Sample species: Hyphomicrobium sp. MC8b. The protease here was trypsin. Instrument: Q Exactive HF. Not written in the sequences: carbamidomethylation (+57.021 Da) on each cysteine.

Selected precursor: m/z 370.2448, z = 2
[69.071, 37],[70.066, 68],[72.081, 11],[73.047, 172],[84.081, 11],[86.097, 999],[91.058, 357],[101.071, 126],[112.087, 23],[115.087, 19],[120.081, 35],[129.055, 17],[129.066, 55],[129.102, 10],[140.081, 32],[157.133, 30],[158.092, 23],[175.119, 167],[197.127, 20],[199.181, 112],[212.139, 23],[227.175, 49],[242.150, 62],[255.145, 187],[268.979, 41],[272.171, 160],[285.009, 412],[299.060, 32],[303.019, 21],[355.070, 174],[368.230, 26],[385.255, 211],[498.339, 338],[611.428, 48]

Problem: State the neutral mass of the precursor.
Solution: Neutral mass = 2 × (m/z − 1.00728) = 738.475 Da.

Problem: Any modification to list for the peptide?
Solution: None.

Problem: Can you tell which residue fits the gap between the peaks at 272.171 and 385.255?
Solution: Observed 113.084, residue mass 113.084, matched to leucine or isoleucine (L/I).

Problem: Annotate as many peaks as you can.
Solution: y1 +R 175.119, y2 +P 272.171, y3 +L 385.255, y4 +L 498.339, y5 +I 611.428, b2 +GA 129.066, b3 +I 242.150, y1-17 158.092, y2-17 255.145, y3-17 368.230, a2 101.071, int. IL-28 199.181, int. IL 227.175, immonium P 70.066, immonium L/I 86.097, immonium R-17 112.087

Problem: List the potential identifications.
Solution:
  GAILLPR (99%)

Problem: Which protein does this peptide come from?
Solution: Lon N-terminal domain-containing protein (SAMN04488557_3475, A0A1I7NTU1, Hyphomicrobium facile), residues 24 to 30 (not unique: other genes encoding it, 1).

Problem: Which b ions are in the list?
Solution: b2 and b3.

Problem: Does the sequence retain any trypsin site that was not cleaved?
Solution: No.